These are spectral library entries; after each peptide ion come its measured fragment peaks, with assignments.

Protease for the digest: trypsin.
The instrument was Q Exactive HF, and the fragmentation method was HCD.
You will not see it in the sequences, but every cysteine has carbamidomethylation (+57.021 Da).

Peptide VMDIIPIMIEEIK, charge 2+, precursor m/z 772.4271
> 104.053;4% "M immonium"
> 110.096;2%
> 113.060;2%
> 129.091;2%
> 129.102;1% "y1-H2O"
> 130.086;2% "y1-NH3"
> 131.070;6%
> 133.061;2%
> 136.076;3%
> 147.101;15%
> 147.112;3% "y1"
> 149.081;5%
> 155.118;32%
> 182.081;1%
> 183.149;10% "int(IP-CO)"
> 185.164;4%
> 199.180;3% "int(II-CO)"
> 201.123;17% "int(DI-CO)"
> 203.121;44% "a2"
> 204.098;1%
> 205.107;2%
> 211.144;15% "int(IP)"
> 213.159;6%
> 214.089;2%
> 217.136;2% "int(IM-CO)"
> 227.175;2% "int(II)"
> 229.118;10% "int(DI)"
> 231.092;1%
> 231.116;23% "b2"
> 245.131;3% "int(IM)"
> 247.074;14% "int(MD)"
> 259.092;3% "int(EE)"
> 260.197;4% "y2"
> 271.184;1%
> 274.160;1%
> 292.128;1%
> 299.180;2%
> 328.186;3%
> 332.164;3%
> 342.181;19%
> 346.142;97% "b3"
> 360.158;20% "int(MDI)"
> 371.228;2% "y3-H2O"
> 372.176;4% "int(IEE)"
> 374.172;3% "int(MIE)"
> 389.239;4% "y3"
> 414.203;3%
> 427.276;4%
> 431.231;28% "a4"
> 441.268;3%
> 445.247;2%
> 455.268;9% "int(IPIM)"
> 459.226;26% "b4"
> 469.231;1%
> 471.229;2%
> 473.242;7% "int(MDII)"
> 485.262;1% "int(IEEI)"
> 486.775;4% "y8++"
> 500.270;2% "y4-H2O"
> 503.217;5% "int(MIEE)"
> 518.279;10% "y4"
> 526.303;1%
> 527.292;2%
> 544.315;3% "a5"
> 556.315;1%
> 566.298;2%
> 568.348;2%
> 572.309;2% "b5"
> 584.309;10% "int(PIMIE)"
> 600.268;2%
> 616.302;2%
> 631.365;8% "y5"
> 683.383;2%
> 685.360;3%
> 695.339;1%
> 697.395;1%
> 713.352;26% "int(PIMIEE)"
> 762.403;9% "y6"
> 798.446;2%
> 826.436;13%
> 875.485;3% "y7"
> 939.520;2%
> 954.538;2% "y8-H2O"
> 972.541;100% "y8"
> 1054.559;1%
> 1085.624;17% "y9"
> 1198.712;3% "y10"
> 1313.735;13% "y11"
Confidence in the match: high, 99%

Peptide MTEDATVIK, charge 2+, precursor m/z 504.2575
> 102.055;8% "E immonium"
> 104.053;100% "M immonium"
> 112.076;10%
> 116.017;4%
> 120.081;3%
> 129.102;14% "y1-H2O"
> 130.087;12% "y1-NH3"
> 133.043;19%
> 136.076;3%
> 144.012;3%
> 147.077;2%
> 147.113;22% "y1"
> 155.082;2%
> 157.098;2%
> 160.079;86%
> 161.038;2%
> 167.081;9%
> 171.076;4%
> 175.119;16%
> 181.061;2%
> 185.092;7%
> 187.090;2%
> 198.058;2%
> 199.053;6%
> 199.072;7%
> 199.180;2%
> 200.140;3%
> 201.087;2%
> 201.124;5% "int(TV)"
> 203.086;2%
> 203.102;11% "int(TE-CO)"
> 204.134;4%
> 205.100;44% "a2"
> 213.087;7% "int(TE-H2O)"
> 215.085;13% "b2-H2O"
> 217.083;2% "int(ED-CO)"
> 227.047;2%
> 231.097;6% "int(TE)"
> 233.095;21% "b2"
> 244.094;3%
> 245.056;2%
> 245.078;2% "int(ED)"
> 254.149;3% "int(ATV-H2O)"
> 260.196;22% "y2"
> 262.084;13%
> 270.108;5% "int(DAT-H2O)"
> 272.160;3% "int(ATV)"
> 273.056;4%
> 288.119;5% "int(DAT)"
> 288.203;6%
> 290.080;5%
> 305.181;3%
> 344.127;2% "b3-H2O"
> 346.124;5% "int(TED)"
> 359.266;11% "y3"
> 369.176;6%
> 381.140;6%
> 387.187;6% "int(DATV)"
> 399.151;11%
> 401.287;4%
> 405.105;2%
> 417.161;7% "int(TEDA)"
> 418.266;2%
> 418.994;2%
> 460.311;6% "y4"
> 470.224;3%
> 474.266;4%
> 480.209;2%
> 482.186;4%
> 487.287;2%
> 488.241;2%
> 488.320;5%
> 494.731;3%
> 495.234;4%
> 498.219;12%
> 500.198;8%
> 516.230;5%
> 518.206;3%
> 531.349;13% "y5"
> 545.308;5%
> 581.254;3%
> 585.337;2%
> 599.264;10%
> 602.360;8%
> 616.342;6%
> 617.279;3%
> 646.375;20% "y6"
> 675.368;2%
> 700.363;3%
> 717.385;20%
> 746.400;3%
> 747.395;3%
> 757.404;5% "y7-H2O"
> 775.419;34% "y7"
> 828.417;3%
> 834.408;4%
> 846.431;6%
> 858.456;3% "y8-H2O"
> 876.466;34% "y8"
> 886.450;3%
Confidence in the match: high, 99%

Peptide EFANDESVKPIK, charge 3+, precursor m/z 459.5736
> 101.072;4%
> 102.055;18% "a1"
> 103.055;3%
> 104.053;4%
> 109.173;2%
> 110.072;5%
> 120.081;100% "F immonium"
> 127.087;21%
> 129.102;43% "y1-H2O"
> 130.087;25% "y1-NH3"
> 133.061;14%
> 136.076;11%
> 141.066;12%
> 143.117;4%
> 147.101;2%
> 147.113;43% "y1"
> 157.098;5%
> 158.092;3%
> 159.113;6%
> 169.060;9%
> 172.108;3%
> 173.129;4%
> 175.090;12%
> 175.119;6%
> 181.061;3%
> 182.082;3%
> 183.149;8%
> 185.056;4%
> 185.165;9%
> 186.089;21%
> 191.117;6%
> 193.098;5%
> 197.128;6%
> 199.071;5%
> 199.180;11%
> 200.139;4%
> 201.123;6%
> 202.081;4%
> 203.085;5%
> 204.101;5%
> 211.145;5%
> 213.049;5%
> 213.160;12%
> 215.139;5%
> 217.082;11%
> 219.112;3%
> 227.175;19%
> 229.120;4%
> 230.077;13%
> 231.113;90%
> 232.130;9%
> 233.132;10%
> 239.098;3%
> 245.077;9%
> 246.144;5%
> 247.128;10%
> 249.124;31% "a2"
> 251.101;4%
> 258.145;4%
> 259.109;7% "b2-H2O"
> 260.198;6% "y2"
> 276.155;5%
> 280.585;3%
> 301.116;5% "int(AND)"
> 314.100;3%
> 317.127;6%
> 339.239;8% "y3-H2O"
> 346.218;3%
> 357.249;42% "y3"
> 391.742;8% "y7-H2O++"
> 394.145;3%
> 428.140;4%
> 463.251;5%
> 485.344;13% "y4"
> 488.236;16%
> 489.233;5%
> 506.771;6% "y9-NH3++"
> 515.284;8% "y9++"
> 533.286;4%
> 542.286;7% "y10-NH3++"
> 548.951;3%
> 550.799;11% "y10++"
> 569.513;3%
> 584.412;5% "y5"
> 671.445;19% "y6"
> 715.359;4%
> 800.486;7% "y7"
> 801.476;4%
> 915.519;13% "y8"
Confidence in the match: high, 99%

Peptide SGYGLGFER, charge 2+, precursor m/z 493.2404
> 102.055;2% "E immonium"
> 104.053;5%
> 110.072;6%
> 112.087;1% "R-NH3 immonium"
> 117.066;5% "a2"
> 119.049;3%
> 120.081;10% "F immonium"
> 129.102;2%
> 133.032;2%
> 134.045;2%
> 136.076;100% "Y immonium"
> 143.118;3% "int(GL-CO)"
> 145.061;6% "b2"
> 147.112;2%
> 150.058;2%
> 158.093;1% "y1-NH3"
> 171.113;2% "int(GL)"
> 175.119;14% "y1"
> 177.102;2% "int(GF-CO)"
> 181.097;1%
> 184.072;1%
> 185.165;7%
> 187.108;2%
> 193.098;8% "int(GY-CO)"
> 201.124;3%
> 205.097;2% "int(GF)"
> 213.123;3%
> 213.161;2%
> 215.139;1%
> 217.136;1%
> 221.092;8% "int(GY)"
> 223.109;3%
> 228.135;2% "int(GLG)"
> 245.076;1%
> 260.196;1%
> 261.160;1%
> 263.102;1%
> 278.114;2% "int(GYG)"
> 287.135;2% "y2-NH3"
> 290.113;3% "b3-H2O"
> 304.161;3% "y2"
> 308.124;2% "b3"
> 311.169;1% "y5++"
> 320.123;1%
> 347.135;2% "b4-H2O"
> 347.207;1%
> 365.145;4% "b4"
> 367.695;1%
> 376.188;2%
> 412.140;4%
> 412.702;1% "y7-NH3++"
> 440.721;1% "y8-H2O++"
> 450.234;2%
> 451.230;2% "y3"
> 458.298;2%
> 484.235;2% "parent-H2O++"
> 491.225;3% "y4-NH3"
> 508.251;31% "y4"
> 575.205;1%
> 621.335;12% "y5"
> 637.329;2%
> 643.320;1%
> 661.330;2% "y6-NH3"
> 678.357;46% "y6"
> 734.380;2%
> 771.484;1%
> 837.294;1%
> 841.422;6% "y7"
> 842.414;3%
> 898.441;2% "y8"
Confidence in the match: high, 99%